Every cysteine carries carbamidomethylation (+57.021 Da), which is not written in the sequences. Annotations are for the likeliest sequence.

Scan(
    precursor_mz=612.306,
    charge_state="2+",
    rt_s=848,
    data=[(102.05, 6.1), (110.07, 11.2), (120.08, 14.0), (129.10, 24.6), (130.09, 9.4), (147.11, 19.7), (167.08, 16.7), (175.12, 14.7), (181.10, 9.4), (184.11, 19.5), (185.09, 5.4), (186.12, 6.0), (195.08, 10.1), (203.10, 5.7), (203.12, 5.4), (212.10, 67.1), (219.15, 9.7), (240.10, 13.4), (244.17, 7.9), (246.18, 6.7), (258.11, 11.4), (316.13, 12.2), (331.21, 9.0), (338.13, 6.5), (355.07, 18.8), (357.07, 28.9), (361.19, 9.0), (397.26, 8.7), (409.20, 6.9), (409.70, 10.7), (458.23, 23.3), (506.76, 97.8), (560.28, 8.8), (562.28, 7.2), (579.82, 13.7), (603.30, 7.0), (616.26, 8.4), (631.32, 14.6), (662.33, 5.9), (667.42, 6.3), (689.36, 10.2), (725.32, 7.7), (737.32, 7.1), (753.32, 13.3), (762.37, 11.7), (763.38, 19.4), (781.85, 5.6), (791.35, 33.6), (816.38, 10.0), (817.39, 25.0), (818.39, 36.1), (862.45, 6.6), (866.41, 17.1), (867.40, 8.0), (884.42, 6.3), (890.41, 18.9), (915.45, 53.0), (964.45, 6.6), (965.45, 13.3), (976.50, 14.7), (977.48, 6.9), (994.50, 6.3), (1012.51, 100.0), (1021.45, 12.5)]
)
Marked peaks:
- y1 +K, 147.11
- y3 +HL, 397.26
- y5 +YE, 689.36
- y6 +E, 818.39
- y7 +P, 915.45
- y7^2, 458.23
- y8 +P, 1012.51
- y8^2, 506.76
- b2 +PN, 212.10
- y1-H2O, 129.10
- y1-NH3, 130.09
- y8-H2O, 994.50
- b2-NH3, 195.08
- a2, 184.11
- p-H2O^2, 603.30
- int PPEYE, 616.26
- int PPEYEH, 753.32
- immonium E, 102.05
- immonium H, 110.07
Candidates, best first:
  PNPPEYEHLK 0.99
Modified residues: none
Calculated monoisotopic mass: 1222.5982 Da
From protein: cGAMP-activated phospholipase (capV, Q9KVG8)
Position in protein: 2-11
Organism: Vibrio cholerae
Precursor neutral mass: 1222.597 Da
Order not shown by the fragments: P1-N2, Y6-E7, H8-L9

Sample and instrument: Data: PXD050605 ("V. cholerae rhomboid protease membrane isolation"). Taxon: Vibrio cholerae O1 biovar El Tor str. N16961. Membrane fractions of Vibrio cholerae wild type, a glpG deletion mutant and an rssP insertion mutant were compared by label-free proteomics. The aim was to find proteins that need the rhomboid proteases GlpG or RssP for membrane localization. Sample details: strain: N16961; material: membrane fraction; fraction: gel band 10. The digesting enzyme was trypsin. For these measurements the instrument was Orbitrap Fusion Lumos.